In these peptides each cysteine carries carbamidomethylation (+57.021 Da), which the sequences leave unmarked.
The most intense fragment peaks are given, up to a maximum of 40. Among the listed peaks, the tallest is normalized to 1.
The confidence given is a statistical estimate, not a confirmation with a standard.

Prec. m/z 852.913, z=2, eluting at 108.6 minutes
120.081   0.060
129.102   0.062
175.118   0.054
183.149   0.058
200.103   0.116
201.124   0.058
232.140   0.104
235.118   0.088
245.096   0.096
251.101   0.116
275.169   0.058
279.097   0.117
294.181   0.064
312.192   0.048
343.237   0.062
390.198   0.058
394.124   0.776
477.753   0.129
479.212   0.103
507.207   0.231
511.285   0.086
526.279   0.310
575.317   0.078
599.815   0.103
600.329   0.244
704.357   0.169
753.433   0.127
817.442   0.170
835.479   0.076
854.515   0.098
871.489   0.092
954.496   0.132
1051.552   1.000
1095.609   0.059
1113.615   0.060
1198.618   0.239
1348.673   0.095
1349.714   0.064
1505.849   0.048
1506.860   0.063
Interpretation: DYDIFPHIETIEGR
Probability correct: 0.99
Modifications: none | Formula: C77H113N19O25 | Intensity explained: 69% | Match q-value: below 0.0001 | Measured neutral mass: 1703.811 Da | Stretches of unproven order: D1-Y2, T10-E12
Fragment assignments:
- imm. F, 120.081
- y1+, 175.118
- y2+, 232.140
- internal PH, 235.118
- a2+, 251.101
- b2+, 279.097
- b3+, 394.124
- y8++, 477.753
- a4+, 479.212
- b4+, 507.207
- y9++, 526.279
- y5+, 575.317
- y10++, 599.815
- y6+, 704.357
- y7+, 817.442
- y8+, 954.496
- y9+, 1051.552
- y10+, 1198.618

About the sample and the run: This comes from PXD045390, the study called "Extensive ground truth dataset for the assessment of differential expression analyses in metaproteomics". The protease used was trypsin. Instrument and fragmentation method: Orbitrap Exploris 480, HCD.